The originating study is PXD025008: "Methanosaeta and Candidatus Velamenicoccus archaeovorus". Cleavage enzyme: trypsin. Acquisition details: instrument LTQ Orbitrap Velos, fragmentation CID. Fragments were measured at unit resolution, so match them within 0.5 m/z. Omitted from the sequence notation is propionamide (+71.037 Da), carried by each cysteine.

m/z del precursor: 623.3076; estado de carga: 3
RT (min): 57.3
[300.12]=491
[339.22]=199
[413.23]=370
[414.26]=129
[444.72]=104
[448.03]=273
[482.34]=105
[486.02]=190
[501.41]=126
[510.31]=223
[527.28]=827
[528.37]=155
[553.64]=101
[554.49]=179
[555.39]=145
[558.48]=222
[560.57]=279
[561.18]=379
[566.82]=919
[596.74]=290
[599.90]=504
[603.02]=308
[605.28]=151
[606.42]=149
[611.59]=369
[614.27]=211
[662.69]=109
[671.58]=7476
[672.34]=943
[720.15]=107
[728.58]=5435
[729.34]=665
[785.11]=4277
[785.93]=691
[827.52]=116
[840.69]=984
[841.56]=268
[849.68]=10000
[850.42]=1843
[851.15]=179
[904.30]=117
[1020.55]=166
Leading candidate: AVELNPENIDFHWQR - 0.99
Modifications: none; Chemical formula: C84H122N24O25; Precursor mass error: -0.2 ppm; Intensity explained: 84%; Backbone bonds with an ion: 6 of 14; Neutral mass: 1866.901 Da; Residues whose order the peaks leave open: P6-E7, N8-R15
Annotation: 300.12 [b3], 413.23 [b4], 414.26 [b4 M+1], 448.03 [y10(3+)], 510.31 [b5-NH3], 527.28 [b5], 528.37 [b5 M+1], 558.48 [y8(2+)], 566.82 [y13(3+)], 599.90 [y14(3+)], 671.58 [y10(2+)], 728.58 [y11(2+)], 785.11 [y12(2+)], 840.69 [y13-H2O(2+)], 849.68 [y13(2+)], 850.42 [b8-NH3]